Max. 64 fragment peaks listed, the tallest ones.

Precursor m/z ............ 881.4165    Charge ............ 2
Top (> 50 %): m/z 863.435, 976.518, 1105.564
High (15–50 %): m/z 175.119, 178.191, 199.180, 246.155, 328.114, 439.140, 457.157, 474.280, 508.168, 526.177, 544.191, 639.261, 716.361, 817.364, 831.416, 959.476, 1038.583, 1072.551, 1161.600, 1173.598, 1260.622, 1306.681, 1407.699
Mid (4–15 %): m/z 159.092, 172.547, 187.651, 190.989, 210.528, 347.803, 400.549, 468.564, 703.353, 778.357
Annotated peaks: y1 +R = 175.119, y2 +A = 246.155, y6 = 716.361, y7 +F = 863.435, y8 +I = 976.518, y9 +E = 1105.564, b3 +[Glu->pyro-Glu]-EDT = 328.114, b4 +E = 457.157, b5 +S = 544.191, b4-H2O = 439.140, b5-H2O = 526.177, b6-H2O = 639.261
Proposed peptide: [Glu->pyro-Glu]-EDTESLEIFQNEVAR 70%

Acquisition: This sample is of Homo sapiens origin. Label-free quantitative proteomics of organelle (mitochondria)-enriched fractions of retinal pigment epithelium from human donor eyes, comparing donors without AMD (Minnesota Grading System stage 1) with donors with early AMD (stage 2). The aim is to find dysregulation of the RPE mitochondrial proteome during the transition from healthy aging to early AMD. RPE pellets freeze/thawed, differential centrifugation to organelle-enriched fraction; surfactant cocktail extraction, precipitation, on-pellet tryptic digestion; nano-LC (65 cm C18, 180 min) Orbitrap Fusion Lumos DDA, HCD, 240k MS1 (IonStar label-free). The sample: material: retinal pigment epithelium, organelle-enriched fraction; clinical group: no AMD (Minnesota Grading System stage 1). Digested with trypsin. Acquired on Orbitrap Fusion Lumos.